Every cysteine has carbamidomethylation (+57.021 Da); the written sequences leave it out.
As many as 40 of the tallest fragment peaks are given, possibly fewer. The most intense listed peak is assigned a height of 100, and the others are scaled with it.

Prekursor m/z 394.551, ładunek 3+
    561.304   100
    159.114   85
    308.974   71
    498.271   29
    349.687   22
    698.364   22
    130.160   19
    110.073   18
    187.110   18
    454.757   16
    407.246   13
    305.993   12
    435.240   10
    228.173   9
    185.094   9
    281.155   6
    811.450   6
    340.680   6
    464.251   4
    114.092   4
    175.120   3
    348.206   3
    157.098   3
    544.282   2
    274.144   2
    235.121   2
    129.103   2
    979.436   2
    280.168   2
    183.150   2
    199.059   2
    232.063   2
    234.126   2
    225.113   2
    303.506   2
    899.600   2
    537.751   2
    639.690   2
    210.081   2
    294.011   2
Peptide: SVSPLHPSTTR
ID confidence: 0.99
Modified residues: none
Calculated monoisotopic mass: 1180.6200 Da
Explained intensity: 71%
Precursor neutral mass: 1180.631 Da
Residues the ladder does not order: S1-V2, S8-T10
Assigned peaks: {"y5": 561.304, "a2": 159.114, "y9^2+": 498.271, "y6^2+": 349.687, "y6": 698.364, "immonium H": 110.073, "b2": 187.110, "y8^2+": 454.757, "internal SPLH": 435.240, "internal SP": 185.094, "y5^2+": 281.155, "y7": 811.450, "y6-H2O^2+": 340.680, "y4": 464.251, "y1": 175.120, "internal PLH": 348.206, "internal SP-CO": 157.098, "y5-NH3": 544.282, "b3": 274.144, "internal HP": 235.121, "y8^3+": 303.506}

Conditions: In terms of species, the sample is from Homo sapiens. Fragmentation | HCD.